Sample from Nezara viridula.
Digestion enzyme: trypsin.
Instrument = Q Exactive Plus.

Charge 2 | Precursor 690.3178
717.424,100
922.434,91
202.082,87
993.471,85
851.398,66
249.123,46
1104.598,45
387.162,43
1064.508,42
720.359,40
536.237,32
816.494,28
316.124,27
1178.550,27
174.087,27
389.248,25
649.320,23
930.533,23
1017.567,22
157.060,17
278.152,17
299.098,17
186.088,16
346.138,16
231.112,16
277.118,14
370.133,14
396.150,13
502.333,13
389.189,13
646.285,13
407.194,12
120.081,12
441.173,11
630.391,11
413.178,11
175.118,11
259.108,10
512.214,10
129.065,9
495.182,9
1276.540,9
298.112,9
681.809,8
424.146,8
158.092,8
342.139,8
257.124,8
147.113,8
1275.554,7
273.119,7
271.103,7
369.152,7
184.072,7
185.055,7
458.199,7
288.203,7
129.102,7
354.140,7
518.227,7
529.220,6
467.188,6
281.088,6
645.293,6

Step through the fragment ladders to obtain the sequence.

The precursor appears at m/z 690.3178 with charge 2+; its neutral mass is 1378.621 Da.

With water plus a proton (19.018) as the starting point, the y ladder from the C-terminus reads:
y1 147.113: +128.095 = K
y2 278.152: +131.039 = M
y3 407.194: +129.042 = E
y4 536.237: +129.043 = E
y5 649.320: +113.083 = L/I
y6 720.359: +71.039 = A
y7 851.398: +131.039 = M
y8 922.434: +71.036 = A
y9 993.471: +71.037 = A
y10 1064.508: +71.037 = A
y11 1178.550: +114.042 = N
End of the y ladder to MH+: 201.08 = perhaps N + S (order unknown)

b series, N-terminal end first, starting from the mass of a proton (1.007):
b2 202.082: +201.075 = perhaps N + S (order unknown)
b3 316.124: +114.042 = N
b4 387.162: +71.038 = A
b5 458.199: +71.037 = A

Combined: <201.075>NAAAMALEEMK. These steps give only the mass of each gap. Any L could be I.

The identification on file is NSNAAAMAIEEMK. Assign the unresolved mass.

201.075: NS, 201.075 by calculation
The peptide's calculated mass is 1378.622 Da.

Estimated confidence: confident
Fragment assignments:
- y8, 922.434
- b2, 202.082
- y9, 993.471
- y7, 851.398
- b4, 387.162
- y10, 1064.508
- y6, 720.359
- y4, 536.237
- b3, 316.124
- y11, 1178.550
- a2, 174.087
- y5, 649.320
- y2, 278.152
- b3-NH3, 299.098
- NA internal, 186.088
- b4-NH3, 370.133
- y3, 407.194
- b5-NH3, 441.173
- b6-NH3, 512.214
- b3-H2O, 298.112
- parent-NH3^2, 681.809
- NA-CO internal, 158.092
- NAA internal, 257.124
- y1, 147.113
- SNA internal, 273.119
- b4-H2O, 369.152
- b2-H2O, 184.072
- b2-NH3, 185.055
- b5, 458.199
- y1-H2O, 129.102
- y4-H2O, 518.227
Probably co-isolated: EFSSNVSQITLR, charge 2, m/z 690.86; its peaks: y1 175.118, b2 277.118, y2 288.203, y3 389.248, y4 502.333, y5 630.391, y6 717.424, y7 816.494, y8 930.533, y9 1017.567, y10 1104.598